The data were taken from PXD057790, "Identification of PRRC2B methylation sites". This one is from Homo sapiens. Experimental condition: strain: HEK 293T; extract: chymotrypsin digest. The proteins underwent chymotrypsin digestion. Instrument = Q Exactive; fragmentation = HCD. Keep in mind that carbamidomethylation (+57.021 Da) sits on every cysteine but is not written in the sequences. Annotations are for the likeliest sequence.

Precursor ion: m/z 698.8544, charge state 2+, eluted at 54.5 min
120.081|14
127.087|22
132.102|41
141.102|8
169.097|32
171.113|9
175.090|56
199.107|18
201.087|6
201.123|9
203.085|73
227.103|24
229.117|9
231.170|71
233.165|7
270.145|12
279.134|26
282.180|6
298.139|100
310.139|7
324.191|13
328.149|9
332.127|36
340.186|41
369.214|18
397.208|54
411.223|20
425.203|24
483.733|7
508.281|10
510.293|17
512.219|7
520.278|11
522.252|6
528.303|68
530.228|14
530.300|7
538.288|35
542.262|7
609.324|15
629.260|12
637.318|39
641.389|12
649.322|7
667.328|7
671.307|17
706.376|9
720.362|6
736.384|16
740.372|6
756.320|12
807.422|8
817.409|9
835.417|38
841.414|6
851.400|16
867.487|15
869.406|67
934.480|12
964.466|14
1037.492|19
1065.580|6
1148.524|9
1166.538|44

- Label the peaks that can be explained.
  132.102,y1
141.102,int. PA-CO
169.097,int. PA
171.113,int. PT-CO
175.090,a2
199.107,int. PT
201.087,int. AE
201.123,int. EV-CO
203.085,b2
227.103,int. EP
229.117,int. EV
231.170,y2
282.180,int. LPA
298.139,int. PAE
310.139,int. EPT-H2O
328.149,int. EPT
332.127,b3
340.186,int. PEL
397.208,int. PAEV
411.223,int. ELPA
425.203,int. EPTP
510.293,y5-H2O
512.219,b5-H2O
528.303,y5
530.228,b5
538.288,int. PTPEL
637.318,int. PELPAE
641.389,y6
756.320,b7
841.414,a8
851.400,b8-H2O
867.487,y8
869.406,b8
1037.492,b10
1065.580,y10
1148.524,b11-H2O
1166.538,b11

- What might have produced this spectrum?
  - AMEPTPELPAEVL: 0.99

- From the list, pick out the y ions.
  y1, y2, y5, y6, y8 and y10.